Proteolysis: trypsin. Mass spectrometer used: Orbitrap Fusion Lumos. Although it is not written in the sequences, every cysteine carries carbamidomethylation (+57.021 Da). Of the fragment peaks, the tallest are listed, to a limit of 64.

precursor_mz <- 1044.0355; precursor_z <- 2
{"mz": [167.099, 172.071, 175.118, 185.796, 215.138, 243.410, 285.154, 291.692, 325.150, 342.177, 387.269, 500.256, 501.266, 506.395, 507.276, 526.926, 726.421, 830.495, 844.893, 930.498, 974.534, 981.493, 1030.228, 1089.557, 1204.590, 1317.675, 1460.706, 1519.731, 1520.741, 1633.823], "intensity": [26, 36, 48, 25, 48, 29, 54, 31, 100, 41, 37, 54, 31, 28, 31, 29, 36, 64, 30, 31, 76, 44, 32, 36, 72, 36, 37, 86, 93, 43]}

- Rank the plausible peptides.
  GNLGIISDIDDTFLISHTR, probability 99%

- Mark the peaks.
  325.150 b4-NH3
1520.741 y13 M+1
1519.731 y13
974.534 y8
1204.590 y10
500.256 y4
285.154 b3
175.118 y1
981.493 b10-NH3
342.177 b4
172.071 b2
1089.557 y9
726.421 y6
1317.675 y11

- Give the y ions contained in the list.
  y1, y4, y6, y8, y9, y10, y11 and y13.

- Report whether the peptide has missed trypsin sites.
  None present.